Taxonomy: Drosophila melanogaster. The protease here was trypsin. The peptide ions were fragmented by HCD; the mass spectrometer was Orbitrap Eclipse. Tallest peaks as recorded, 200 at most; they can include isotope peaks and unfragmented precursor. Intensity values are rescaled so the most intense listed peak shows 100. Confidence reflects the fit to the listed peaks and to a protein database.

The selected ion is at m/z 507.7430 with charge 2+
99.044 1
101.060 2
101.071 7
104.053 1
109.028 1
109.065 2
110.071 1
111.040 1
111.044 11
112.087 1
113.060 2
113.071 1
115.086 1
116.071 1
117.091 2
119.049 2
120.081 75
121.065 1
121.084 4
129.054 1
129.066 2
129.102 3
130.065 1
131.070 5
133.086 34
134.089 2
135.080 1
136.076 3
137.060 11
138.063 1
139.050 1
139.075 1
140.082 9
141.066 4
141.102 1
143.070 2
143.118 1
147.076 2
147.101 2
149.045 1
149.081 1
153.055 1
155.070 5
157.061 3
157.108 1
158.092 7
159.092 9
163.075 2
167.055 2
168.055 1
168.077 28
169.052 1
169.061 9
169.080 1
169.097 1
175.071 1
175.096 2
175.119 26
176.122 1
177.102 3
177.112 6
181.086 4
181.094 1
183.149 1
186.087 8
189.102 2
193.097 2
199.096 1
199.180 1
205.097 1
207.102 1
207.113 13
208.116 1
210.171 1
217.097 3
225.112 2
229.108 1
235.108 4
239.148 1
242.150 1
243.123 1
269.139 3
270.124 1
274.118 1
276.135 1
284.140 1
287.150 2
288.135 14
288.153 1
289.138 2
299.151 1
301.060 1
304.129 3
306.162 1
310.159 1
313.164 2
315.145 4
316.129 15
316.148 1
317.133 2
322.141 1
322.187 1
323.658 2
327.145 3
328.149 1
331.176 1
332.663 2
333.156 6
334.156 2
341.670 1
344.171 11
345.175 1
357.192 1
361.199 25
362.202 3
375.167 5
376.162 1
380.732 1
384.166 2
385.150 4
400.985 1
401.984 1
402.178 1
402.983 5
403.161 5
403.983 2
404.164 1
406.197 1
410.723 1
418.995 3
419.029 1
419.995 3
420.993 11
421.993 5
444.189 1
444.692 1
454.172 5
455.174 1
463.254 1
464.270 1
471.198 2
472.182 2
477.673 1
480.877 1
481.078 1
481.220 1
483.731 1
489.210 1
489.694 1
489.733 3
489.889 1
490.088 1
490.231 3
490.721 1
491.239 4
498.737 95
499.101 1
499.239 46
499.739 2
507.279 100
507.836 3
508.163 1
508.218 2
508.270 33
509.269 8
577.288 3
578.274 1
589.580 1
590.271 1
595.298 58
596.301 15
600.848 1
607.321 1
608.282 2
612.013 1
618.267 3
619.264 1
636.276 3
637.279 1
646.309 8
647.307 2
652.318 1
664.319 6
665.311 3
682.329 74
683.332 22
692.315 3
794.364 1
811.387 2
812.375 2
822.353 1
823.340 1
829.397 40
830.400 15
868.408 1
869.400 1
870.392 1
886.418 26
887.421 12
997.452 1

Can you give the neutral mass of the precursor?
1013.471 Da; that is (m/z − 1.00728) times 2.

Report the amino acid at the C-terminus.
That is arginine (R).

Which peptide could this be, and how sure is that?
QGFSSFWR, near certain, 99%

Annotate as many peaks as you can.
y1	175.119
y2	361.199
y4	595.298
y5	682.329
y5^2	341.670
y6	829.397
y7	886.418
b2	186.087
b3	333.156
y1-H2O	157.108
y2-NH3	344.171
y3-NH3	491.239
y4-H2O	577.288
y4-NH3	578.274
y5-H2O	664.319
y5-H2O^2	332.663
y6-H2O	811.387
y6-NH3	812.375
y6-H2O^2	406.197
y7-H2O	868.408
y7-NH3	869.400
b2-H2O	168.077
b2-NH3	169.061
b3-H2O	315.145
b3-NH3	316.129
b4-H2O	402.178
b4-NH3	403.161
b5-H2O	489.210
b6-H2O	636.276
b7-H2O	822.353
b7-NH3	823.340
a1	101.071
a2	158.092
p-H2O^2	498.737
internal SS-CO	147.076
internal SS-H2O	157.061
internal SS	175.071
internal GF-CO	177.102
internal GF	205.097
internal FS-CO	207.113
internal FS-H2O	217.097
internal FS	235.108
internal FSS-H2O	304.129
internal FW-CO	306.162
internal FSS	322.141
internal FW	334.156
internal SSFW	508.218
imm R-NH3	112.087
imm F	120.081
imm W	159.092
imm F+i	121.084
b2-H2O+i	169.080
y1+i	176.122
internal FS-CO+i	208.116
b3-H2O+i	316.148
b3-NH3+i	317.133
y2-NH3+i	345.175
y2+i	362.202
b4-NH3+i	404.164
p-H2O^2+i	499.239
p-H2O^2+2i	499.739
y4+i	596.301
b6-H2O+i	637.279
y5+i	683.332
y6+i	830.400
y7+i	887.421